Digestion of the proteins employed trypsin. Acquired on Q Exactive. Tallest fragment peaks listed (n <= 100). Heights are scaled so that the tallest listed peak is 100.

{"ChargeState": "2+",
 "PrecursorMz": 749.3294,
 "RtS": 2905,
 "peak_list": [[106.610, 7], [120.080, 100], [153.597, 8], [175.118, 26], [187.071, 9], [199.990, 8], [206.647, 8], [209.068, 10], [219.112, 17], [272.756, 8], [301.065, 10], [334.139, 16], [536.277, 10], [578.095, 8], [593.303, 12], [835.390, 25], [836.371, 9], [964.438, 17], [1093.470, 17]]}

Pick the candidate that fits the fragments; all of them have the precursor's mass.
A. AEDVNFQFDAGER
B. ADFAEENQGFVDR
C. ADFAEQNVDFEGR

Choice B (ADFAEENQGFVDR). b and y ions matched in the spectrum: 1 for A, 8 for B and 5 for C.

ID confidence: 0.99
Peak labels: 120.080 imm. F, 175.118 y1, 187.071 b2, 219.112 internal FA, 334.139 b3, 536.277 y4, 593.303 y5, 835.390 y7, 964.438 y8, 1093.470 y9